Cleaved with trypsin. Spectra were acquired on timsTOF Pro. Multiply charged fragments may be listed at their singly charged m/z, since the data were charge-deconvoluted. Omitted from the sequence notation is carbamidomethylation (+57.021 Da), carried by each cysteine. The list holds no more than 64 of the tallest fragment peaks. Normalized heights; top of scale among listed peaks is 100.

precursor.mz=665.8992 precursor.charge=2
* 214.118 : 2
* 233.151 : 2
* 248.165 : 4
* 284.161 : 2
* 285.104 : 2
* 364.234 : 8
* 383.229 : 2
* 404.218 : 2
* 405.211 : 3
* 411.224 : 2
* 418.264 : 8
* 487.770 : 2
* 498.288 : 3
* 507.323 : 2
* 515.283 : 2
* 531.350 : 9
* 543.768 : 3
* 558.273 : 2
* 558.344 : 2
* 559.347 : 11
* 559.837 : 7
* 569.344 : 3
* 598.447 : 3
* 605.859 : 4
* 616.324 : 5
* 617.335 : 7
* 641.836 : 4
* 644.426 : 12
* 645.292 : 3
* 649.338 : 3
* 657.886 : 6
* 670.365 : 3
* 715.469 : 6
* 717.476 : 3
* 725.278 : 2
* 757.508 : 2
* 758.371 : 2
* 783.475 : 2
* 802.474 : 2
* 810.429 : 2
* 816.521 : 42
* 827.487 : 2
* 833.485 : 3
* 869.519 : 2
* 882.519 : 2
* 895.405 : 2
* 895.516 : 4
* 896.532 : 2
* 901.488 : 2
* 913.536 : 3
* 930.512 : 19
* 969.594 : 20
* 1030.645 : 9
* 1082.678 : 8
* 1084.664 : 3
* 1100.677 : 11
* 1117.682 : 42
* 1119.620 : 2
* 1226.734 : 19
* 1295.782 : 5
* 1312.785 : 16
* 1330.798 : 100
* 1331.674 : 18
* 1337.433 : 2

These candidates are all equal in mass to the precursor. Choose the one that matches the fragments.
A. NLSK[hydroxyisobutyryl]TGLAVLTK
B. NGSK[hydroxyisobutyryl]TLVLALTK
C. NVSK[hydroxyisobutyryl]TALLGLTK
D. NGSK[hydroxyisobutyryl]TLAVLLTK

C - NVSK[hydroxyisobutyryl]TALLGLTK.

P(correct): 0.90
Identified fragments: 214.118 [b2], 248.165 [y2], 418.264 [y4], 507.323 [y9-NH3++], 515.283 [b4], 531.350 [y5], 559.347 [y10++], 616.324 [b5], 644.426 [y6], 715.469 [y7], 816.521 [y8], 895.516 [b8-H2O], 913.536 [b8], 1030.645 [y9], 1100.677 [y10-NH3], 1117.682 [y10], 1330.798 [prec]